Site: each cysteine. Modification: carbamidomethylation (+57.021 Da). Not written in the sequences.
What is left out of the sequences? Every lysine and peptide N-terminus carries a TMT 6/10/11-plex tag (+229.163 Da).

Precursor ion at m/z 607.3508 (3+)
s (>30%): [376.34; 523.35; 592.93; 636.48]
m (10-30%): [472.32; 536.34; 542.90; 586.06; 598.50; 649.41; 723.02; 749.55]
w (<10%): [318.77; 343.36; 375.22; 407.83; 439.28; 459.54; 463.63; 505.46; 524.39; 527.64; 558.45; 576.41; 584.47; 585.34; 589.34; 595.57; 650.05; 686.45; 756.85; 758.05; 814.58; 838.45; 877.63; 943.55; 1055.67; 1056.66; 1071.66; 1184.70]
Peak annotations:
y1 +K: 376.34
y2 +M(+15.99): 523.35
y3 +L: 636.48
y3++: 318.77
y4 +L: 749.55
y5 +Q: 877.63
y5++: 439.28
b1 +I: 343.36
b3 +SQ: 558.45
b4 +Q: 686.45
b5 +Q: 814.58
b5++: 407.83
b6 +E: 943.55
b6++: 472.32
b7 +Q: 1071.66
b7++: 536.34
b8 +L: 1184.70
b8++: 592.93
b9++ +L: 649.41
b10++ +M(+15.99): 723.02
y2 isotope: 524.39
Peptide call: ISQQQEQLLM(+15.99)K
Assignment confidence: 0.99
Calculated mass: 1819.0279 Da; Precursor error: +1.5 ppm; Source protein: Calmodulin-regulated spectrin-associated protein 1 (CAMSAP1, Q5T5Y3); Residues: 1041-1051; Order not fixed by the main ion series: S2-Q3

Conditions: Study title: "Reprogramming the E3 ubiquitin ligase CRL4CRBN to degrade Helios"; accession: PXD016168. Biological source: Homo sapiens. Recorded for this sample: run type: fraction series; strain: Jurkat; material: cells; health: T-cell acute lymphoblastic leukemia cell line; time: 4 hours; tmt channels: vehicle (DMSO) x3, ALV1 1 µM, ALV2 1 µM; fraction: 17. Protein cleavage by trypsin. The spectra come from Orbitrap Fusion Lumos, and fragmentation was by CID. MS2 resolution: low (0.5 m/z tolerance).